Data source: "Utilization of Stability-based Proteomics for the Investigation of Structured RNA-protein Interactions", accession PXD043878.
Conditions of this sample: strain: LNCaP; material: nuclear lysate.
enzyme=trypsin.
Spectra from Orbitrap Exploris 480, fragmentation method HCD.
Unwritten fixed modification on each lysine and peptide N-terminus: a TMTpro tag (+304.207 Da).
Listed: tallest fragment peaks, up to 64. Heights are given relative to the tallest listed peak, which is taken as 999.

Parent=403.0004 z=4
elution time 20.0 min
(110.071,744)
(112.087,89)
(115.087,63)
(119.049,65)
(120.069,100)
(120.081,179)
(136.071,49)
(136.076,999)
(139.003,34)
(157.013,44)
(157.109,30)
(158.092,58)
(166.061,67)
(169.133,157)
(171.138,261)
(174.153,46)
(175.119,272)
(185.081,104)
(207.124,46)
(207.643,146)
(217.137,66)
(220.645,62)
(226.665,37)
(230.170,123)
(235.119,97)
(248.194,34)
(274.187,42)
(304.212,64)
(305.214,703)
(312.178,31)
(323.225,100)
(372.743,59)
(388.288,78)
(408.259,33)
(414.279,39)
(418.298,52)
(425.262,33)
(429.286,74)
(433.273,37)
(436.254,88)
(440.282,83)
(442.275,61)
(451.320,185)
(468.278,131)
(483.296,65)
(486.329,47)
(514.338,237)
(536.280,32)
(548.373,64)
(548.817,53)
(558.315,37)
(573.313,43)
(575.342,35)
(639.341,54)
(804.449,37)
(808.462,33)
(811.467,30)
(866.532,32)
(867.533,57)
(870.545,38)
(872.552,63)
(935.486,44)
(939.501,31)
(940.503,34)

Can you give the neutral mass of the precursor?
In daltons, 1607.972, from (m/z − 1.00728) × 4.

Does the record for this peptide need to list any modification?
No modifications to list.

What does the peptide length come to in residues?
8 residues long.

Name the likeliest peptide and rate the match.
{"YNGLIHRK": 0.99}

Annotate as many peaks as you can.
110.07 -> imm(H), 112.09 -> imm(R-NH3), 136.08 -> imm(Y), 304.21 -> y(2)²⁺, 305.21 -> intact tag, 372.74 -> y(3)²⁺, 429.29 -> y(4)²⁺, 440.28 -> a(1), 451.32 -> y(1), 468.28 -> b(1), 514.34 -> y(6)²⁺, 639.34 -> b(3)

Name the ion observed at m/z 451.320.
The ion y(1) gives the peak at m/z 451.320; it corresponds to the last residue (K), charge 1+.